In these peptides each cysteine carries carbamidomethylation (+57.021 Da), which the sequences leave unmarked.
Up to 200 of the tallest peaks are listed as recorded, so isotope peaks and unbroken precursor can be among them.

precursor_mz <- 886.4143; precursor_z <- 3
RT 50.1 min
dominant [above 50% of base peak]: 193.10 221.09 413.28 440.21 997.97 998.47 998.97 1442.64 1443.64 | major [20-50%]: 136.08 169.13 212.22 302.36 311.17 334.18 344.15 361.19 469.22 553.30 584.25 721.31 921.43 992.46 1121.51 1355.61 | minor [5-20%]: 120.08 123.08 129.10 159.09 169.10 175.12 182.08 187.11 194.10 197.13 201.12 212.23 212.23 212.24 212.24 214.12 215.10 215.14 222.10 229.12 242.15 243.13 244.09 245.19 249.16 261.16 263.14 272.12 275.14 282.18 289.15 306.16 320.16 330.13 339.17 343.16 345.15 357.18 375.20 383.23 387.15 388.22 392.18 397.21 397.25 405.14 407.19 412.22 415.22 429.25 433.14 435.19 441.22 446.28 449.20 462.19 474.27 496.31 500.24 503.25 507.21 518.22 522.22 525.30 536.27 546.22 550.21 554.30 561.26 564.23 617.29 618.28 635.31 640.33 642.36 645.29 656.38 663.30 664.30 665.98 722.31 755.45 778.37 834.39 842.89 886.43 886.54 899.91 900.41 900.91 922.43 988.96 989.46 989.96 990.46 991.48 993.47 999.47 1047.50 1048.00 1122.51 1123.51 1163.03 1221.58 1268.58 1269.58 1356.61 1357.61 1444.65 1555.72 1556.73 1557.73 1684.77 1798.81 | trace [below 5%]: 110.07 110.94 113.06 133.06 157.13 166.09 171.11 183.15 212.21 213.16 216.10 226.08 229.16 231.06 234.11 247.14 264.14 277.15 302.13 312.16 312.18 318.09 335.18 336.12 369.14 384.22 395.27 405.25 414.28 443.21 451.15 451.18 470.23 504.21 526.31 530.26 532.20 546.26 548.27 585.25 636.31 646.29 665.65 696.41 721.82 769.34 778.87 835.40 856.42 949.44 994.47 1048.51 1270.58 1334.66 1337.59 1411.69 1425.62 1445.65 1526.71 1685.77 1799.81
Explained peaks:
y1+ +R	175.12
y2+ +M	306.16
y3+ +Y	469.22
y4+ +D	584.25
y5+ +H	721.31
y6+ +L	834.39
y7+ +S	921.43
y8+ +A	992.46
y9+ +E	1121.51
y9++	561.26
y10+ +F	1268.58
y11+ +S	1355.61
y12+ +S	1442.64
y12++	721.82
y13+ +I	1555.72
y13++	778.37
y14+ +E	1684.77
y14++	842.89
y15+ +N	1798.81
y15++	899.91
y16++ +V	949.44
y17++ +P	997.97
y18++ +V	1047.50
b2+ +GY	221.09
b3+ +L	334.18
b4+ +D	449.20
b5+ +D	564.23
b6+ +V	663.30
y11-H2O+	1337.59
y12-NH3+	1425.62
y17-H2O++	988.96
y17-NH3++	989.46
b5-H2O+	546.22
b6-H2O+	645.29
a2+	193.10
a6+	635.31
internal VP-CO	169.13
internal DV-CO	187.11
internal VP	197.13
internal IS	201.12
internal VN	214.12
internal DV	215.10
internal EI-CO	215.14
internal NE-CO	216.10
internal NE-H2O	226.08
internal LD	229.12
internal DD	231.06
internal EI	243.13
internal NE	244.09
internal YL-CO	249.16
internal YL	277.15
internal PVN	311.17
internal DVP	312.16
internal DDV	330.13
internal NEI-H2O	339.17
internal VNE	343.16
internal LDD	344.15
internal NEI	357.18
internal YLD	392.18
internal SFEA	435.19
internal PVNE	440.21
internal LDDV	443.21
internal SSFE	451.18
internal YLDD	507.21
internal PVNEI	553.30
internal PVNEIS	640.33
imm(H)	110.07
imm(F)	120.08
imm(Y)	136.08
a2+ iso1	194.10
b2+ iso1	222.10
internal PVN iso1	312.18
b3+ iso1	335.18
internal LDD iso1	345.15
internal PVNE iso1	441.22
y3+ iso1	470.23
internal PVNEI iso1	554.30
y4+ iso1	585.25
a6+ iso1	636.31
b6-H2O+ iso1	646.29
b6+ iso1	664.30
y5+ iso1	722.31
y13++ iso1	778.87
y6+ iso1	835.40
y15++ iso1	900.41
y15++ iso2	900.91
y7+ iso1	922.43
y17-NH3++ iso1	989.96
y17-NH3++ iso2	990.46
y8+ iso1	993.47
y8+ iso2	994.47
y17++ iso1	998.47
y17++ iso2	998.97
y17++ iso3	999.47
y18++ iso1	1048.00
y18++ iso2	1048.51
y9+ iso1	1122.51
y9+ iso2	1123.51
y10+ iso1	1269.58
y10+ iso2	1270.58
y11+ iso1	1356.61
y11+ iso2	1357.61
y12+ iso1	1443.64
y12+ iso2	1444.65
y12+ iso3	1445.65
y13+ iso1	1556.73
y13+ iso2	1557.73
y14+ iso1	1685.77
y15+ iso1	1799.81
Likeliest peptide: GYLDDVPVNEISSFEASLHDYMR
Confidence: very high, 99%
PTMs: none
Elemental formula: C117H173N29O40S
Calculated mass: 2656.2115 Da
Error: +3.6 ppm
Cleavages seen: 21 of 22
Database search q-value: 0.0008
Neutral mass: 2656.221 Da
Residues whose order the peaks leave open: G1-Y2

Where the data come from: Derived from Legionella pneumophila. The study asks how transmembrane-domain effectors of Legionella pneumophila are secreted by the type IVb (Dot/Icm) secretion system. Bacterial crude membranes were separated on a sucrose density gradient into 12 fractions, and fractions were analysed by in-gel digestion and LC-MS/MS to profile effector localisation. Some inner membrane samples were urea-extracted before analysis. enzyme=trypsin. Data were collected with HCD fragmentation on Q Exactive.